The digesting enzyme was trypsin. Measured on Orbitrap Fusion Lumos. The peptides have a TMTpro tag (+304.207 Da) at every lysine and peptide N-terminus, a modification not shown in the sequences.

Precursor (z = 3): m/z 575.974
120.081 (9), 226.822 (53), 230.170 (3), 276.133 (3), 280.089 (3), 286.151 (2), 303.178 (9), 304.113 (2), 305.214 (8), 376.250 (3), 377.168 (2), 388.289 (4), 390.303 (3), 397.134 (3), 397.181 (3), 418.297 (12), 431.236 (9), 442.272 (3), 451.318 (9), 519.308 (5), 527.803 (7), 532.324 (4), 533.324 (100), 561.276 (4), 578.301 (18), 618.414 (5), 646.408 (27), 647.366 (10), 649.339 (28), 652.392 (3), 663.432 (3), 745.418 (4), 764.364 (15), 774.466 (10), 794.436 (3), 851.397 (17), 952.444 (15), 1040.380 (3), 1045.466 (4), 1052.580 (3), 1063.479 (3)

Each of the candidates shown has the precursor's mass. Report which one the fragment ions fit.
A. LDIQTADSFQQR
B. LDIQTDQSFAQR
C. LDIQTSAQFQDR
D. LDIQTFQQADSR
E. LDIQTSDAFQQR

E = LDIQTSDAFQQR.

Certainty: very high, 99%
Explained peaks: y2 = 303.178, y3 = 431.236, y4 = 578.301, y5 = 649.339, y6 = 764.364, y7 = 851.397, y8 = 952.444, b1 = 418.297, b2 = 533.324, b3 = 646.408, b4 = 774.466, y2-NH3 = 286.151, y4-NH3 = 561.276, y9-NH3 = 1063.479, a1 = 390.303, a3 = 618.414, int. FQ = 276.133, int. TSD = 304.113, imm F = 120.081, tag ion = 305.214